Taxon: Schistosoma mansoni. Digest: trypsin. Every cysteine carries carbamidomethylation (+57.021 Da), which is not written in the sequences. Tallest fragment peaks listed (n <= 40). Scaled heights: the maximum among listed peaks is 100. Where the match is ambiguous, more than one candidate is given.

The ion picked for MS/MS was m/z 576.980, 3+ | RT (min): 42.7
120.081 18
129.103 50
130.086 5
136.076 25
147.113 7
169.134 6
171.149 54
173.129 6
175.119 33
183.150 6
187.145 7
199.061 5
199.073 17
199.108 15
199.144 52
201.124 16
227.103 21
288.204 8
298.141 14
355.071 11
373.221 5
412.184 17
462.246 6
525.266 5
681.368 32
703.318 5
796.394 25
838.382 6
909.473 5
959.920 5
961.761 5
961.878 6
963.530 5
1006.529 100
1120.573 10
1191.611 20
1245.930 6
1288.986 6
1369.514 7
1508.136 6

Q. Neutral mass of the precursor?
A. The expression (m/z − 1.00728) × 3 evaluates to 1727.918 Da.

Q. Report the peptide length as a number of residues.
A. A total of 15 residues.

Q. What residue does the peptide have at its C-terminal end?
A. Arginine, R.

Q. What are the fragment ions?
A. 136.08 -> Imm-Y, 171.15 -> a2+, 175.12 -> y1+, 199.11 -> internal PE-CO, 199.14 -> b2+, 227.10 -> internal PE, 298.14 -> internal PEA, 373.22 -> y3-NH3+, 412.18 -> internal PEAN, 681.37 -> y5+, 796.39 -> y6+, 909.47 -> y7+, 1006.53 -> y8+, 1120.57 -> y9+, 1191.61 -> y10+

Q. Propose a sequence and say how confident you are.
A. VVIPEANPIDYQSKR
Est. probability: 0.99
Competing matches: -

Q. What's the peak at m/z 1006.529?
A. The m/z 1006.529 peak is y8+, meaning the last 8 residues (PIDYQSKR), charge 1+.

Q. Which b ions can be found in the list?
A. b2.

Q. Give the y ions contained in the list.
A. y1, y5, y6, y7, y8, y9 and y10.